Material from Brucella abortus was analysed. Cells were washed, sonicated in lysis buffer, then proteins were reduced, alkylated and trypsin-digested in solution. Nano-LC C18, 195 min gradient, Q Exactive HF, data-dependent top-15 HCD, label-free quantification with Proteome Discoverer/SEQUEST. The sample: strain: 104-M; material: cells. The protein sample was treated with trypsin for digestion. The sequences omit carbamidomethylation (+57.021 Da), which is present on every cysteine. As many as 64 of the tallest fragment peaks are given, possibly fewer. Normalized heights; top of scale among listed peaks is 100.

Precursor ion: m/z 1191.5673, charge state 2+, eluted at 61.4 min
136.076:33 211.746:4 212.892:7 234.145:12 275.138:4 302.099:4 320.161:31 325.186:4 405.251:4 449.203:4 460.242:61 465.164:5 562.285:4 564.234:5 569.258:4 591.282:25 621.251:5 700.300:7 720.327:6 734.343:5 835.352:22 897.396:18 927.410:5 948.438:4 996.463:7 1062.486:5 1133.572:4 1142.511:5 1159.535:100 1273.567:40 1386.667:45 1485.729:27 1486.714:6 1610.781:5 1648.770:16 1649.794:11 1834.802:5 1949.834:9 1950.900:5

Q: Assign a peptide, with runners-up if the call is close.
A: {"VGYIDGEYVLNPNIDEMPESK": "near certain, 99%"}

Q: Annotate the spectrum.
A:
  1159.535 y10
  460.242 y4
  1386.667 y12
  1273.567 y11
  136.076 imm. Y
  320.161 b3
  1485.729 y13
  591.282 y5
  835.352 y7
  897.396 b8
  1648.770 y14
  234.145 y2
  700.300 int(PNIDEM)
  996.463 b9
  720.327 y6
  734.343 b7
  1142.511 y10-NH3
  465.164 int(DGEY)
  1062.486 y9
  948.438 y8
  302.099 int(DGE)
  569.258 int(PNIDE)
  449.203 int(GYID)
  325.186 int(LNP)